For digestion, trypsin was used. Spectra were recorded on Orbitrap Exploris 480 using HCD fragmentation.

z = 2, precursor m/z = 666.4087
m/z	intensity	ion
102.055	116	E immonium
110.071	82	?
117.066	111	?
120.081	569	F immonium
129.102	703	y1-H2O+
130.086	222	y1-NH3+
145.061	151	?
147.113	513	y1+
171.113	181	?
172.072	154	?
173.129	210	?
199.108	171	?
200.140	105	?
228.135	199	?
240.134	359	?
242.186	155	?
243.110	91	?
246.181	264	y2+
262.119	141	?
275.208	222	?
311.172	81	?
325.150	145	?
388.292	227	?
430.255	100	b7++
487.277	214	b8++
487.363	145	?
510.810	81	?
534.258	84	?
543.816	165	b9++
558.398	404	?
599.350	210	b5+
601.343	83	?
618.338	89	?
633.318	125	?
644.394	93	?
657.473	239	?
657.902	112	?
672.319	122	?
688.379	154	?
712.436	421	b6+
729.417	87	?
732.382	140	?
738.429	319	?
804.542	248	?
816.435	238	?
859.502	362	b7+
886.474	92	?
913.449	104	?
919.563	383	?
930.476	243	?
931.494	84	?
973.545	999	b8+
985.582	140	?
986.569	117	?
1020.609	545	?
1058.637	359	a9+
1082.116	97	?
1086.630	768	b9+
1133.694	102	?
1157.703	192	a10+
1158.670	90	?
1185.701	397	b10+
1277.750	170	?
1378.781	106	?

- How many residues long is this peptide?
  It has 11 residues.

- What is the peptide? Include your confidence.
  SRLLEIFNLVK [99%]
Another precursor seems to contribute: GSLNGASFRVPTPTGSLTDFVAVLKK/4 at m/z 666.37, with b2+ 145.06, y2+ 275.21, y3+ 388.29, y4+ 487.36, y5+ 558.40, y8+ 919.56, y9+ 1020.61, y10+ 1133.69, y12+ 1277.75